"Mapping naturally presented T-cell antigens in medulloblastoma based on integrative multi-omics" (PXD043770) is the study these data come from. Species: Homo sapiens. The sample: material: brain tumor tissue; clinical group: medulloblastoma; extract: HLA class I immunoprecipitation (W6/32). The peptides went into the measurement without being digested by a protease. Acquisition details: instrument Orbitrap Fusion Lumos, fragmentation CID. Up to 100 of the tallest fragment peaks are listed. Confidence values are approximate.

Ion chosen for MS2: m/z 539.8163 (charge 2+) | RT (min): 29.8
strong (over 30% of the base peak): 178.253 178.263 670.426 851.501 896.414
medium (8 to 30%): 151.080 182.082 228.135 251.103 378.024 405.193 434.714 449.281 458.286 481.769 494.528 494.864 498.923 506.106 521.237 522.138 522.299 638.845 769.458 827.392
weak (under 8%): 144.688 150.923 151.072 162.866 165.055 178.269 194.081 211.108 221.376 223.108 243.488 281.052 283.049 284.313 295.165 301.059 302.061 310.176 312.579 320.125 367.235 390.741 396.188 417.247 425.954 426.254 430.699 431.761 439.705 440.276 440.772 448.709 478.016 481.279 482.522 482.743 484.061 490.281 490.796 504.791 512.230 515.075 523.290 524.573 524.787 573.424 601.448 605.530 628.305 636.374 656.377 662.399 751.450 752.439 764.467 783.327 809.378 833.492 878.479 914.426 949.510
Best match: VQSKVNLKY - very high
Mods: none | Chemical formula: C49H83N13O14 | Bond coverage: 7 of 8 | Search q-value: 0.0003 | Residues whose order the peaks leave open: V5-N6
Marked peaks: 182.082 is y1, 310.176 is y2, 636.374 is y5, 764.467 is y6, 851.501 is y7, 426.254 is y7++, 490.281 is y8++, 228.135 is b2, 656.377 is b6, 769.458 is b7, 449.281 is b8++, 833.492 is y7-H2O, 417.247 is y7-H2O++, 481.279 is y8-H2O++, 481.769 is y8-NH3++, 211.108 is b2-NH3, 751.450 is b7-H2O, 752.439 is b7-NH3, 440.276 is b8-H2O++, 440.772 is b8-NH3++
Probably co-isolated: YSSSRSDLY [z=2] - 251.103 is b2, 295.165 is y2, 783.327 is b7, 827.392 is y7, 896.414 is b8, 914.426 is y8